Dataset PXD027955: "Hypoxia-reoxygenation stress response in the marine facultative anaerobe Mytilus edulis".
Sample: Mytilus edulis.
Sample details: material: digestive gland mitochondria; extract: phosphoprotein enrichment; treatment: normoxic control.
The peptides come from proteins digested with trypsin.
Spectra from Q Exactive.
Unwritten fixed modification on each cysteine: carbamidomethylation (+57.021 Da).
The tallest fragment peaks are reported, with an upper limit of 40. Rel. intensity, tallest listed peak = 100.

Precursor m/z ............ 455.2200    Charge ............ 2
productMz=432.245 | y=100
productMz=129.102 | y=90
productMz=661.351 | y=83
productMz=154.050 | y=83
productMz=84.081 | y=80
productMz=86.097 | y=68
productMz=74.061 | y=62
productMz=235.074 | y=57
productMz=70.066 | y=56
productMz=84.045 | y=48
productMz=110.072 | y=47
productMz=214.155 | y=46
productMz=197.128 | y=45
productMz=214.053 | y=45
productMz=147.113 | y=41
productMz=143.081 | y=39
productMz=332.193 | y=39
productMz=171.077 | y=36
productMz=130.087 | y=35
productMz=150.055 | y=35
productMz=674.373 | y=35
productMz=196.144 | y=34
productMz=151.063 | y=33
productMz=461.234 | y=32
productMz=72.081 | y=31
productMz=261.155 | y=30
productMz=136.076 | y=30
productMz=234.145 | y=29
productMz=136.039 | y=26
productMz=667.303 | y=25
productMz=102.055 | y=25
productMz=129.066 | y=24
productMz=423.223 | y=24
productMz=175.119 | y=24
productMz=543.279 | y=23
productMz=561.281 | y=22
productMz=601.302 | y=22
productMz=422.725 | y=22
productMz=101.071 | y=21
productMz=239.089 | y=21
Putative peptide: TM[+15.9949]SIEAGGK
ID confidence: 99%
Modified residues: oxidation on M2
Chemical formula: C36H64N10O15S
Bond coverage: 5 of 8
From protein: E1.3.3.6 (MEDL_4434, A0A8S3Q1E4)
Organism: Mytilus edulis
Neutral mass: 908.425 Da
Stretches of unproven order: T1-M2, S3-I4
Marked peaks:
productMz=432.245 | y=100 | assignment=unknown
productMz=129.102 | y=90 | assignment=y1-H2O
productMz=661.351 | y=83 | assignment=y7
productMz=154.050 | y=83 | assignment=unknown
productMz=84.081 | y=80 | assignment=Imm-K-NH3
productMz=86.097 | y=68 | assignment=Imm-L/I
productMz=74.061 | y=62 | assignment=a1
productMz=235.074 | y=57 | assignment=unknown
productMz=70.066 | y=56 | assignment=unknown
productMz=84.045 | y=48 | assignment=Imm-E-H2O
productMz=110.072 | y=47 | assignment=unknown
productMz=214.155 | y=46 | assignment=unknown
productMz=197.128 | y=45 | assignment=unknown
productMz=214.053 | y=45 | assignment=unknown
productMz=147.113 | y=41 | assignment=y1
productMz=143.081 | y=39 | assignment=unknown
productMz=332.193 | y=39 | assignment=y4
productMz=171.077 | y=36 | assignment=unknown
productMz=130.087 | y=35 | assignment=y1-NH3
productMz=150.055 | y=35 | assignment=unknown
productMz=674.373 | y=35 | assignment=unknown
productMz=196.144 | y=34 | assignment=unknown
productMz=151.063 | y=33 | assignment=unknown
productMz=461.234 | y=32 | assignment=y5
productMz=72.081 | y=31 | assignment=unknown
productMz=261.155 | y=30 | assignment=y3
productMz=136.076 | y=30 | assignment=unknown
productMz=234.145 | y=29 | assignment=unknown
productMz=136.039 | y=26 | assignment=unknown
productMz=667.303 | y=25 | assignment=unknown
productMz=102.055 | y=25 | assignment=Imm-E
productMz=129.066 | y=24 | assignment=unknown
productMz=423.223 | y=24 | assignment=precursor-CH4SO++
productMz=175.119 | y=24 | assignment=unknown
productMz=543.279 | y=23 | assignment=unknown
productMz=561.281 | y=22 | assignment=unknown
productMz=601.302 | y=22 | assignment=unknown
productMz=422.725 | y=22 | assignment=unknown
productMz=101.071 | y=21 | assignment=unknown
productMz=239.089 | y=21 | assignment=unknown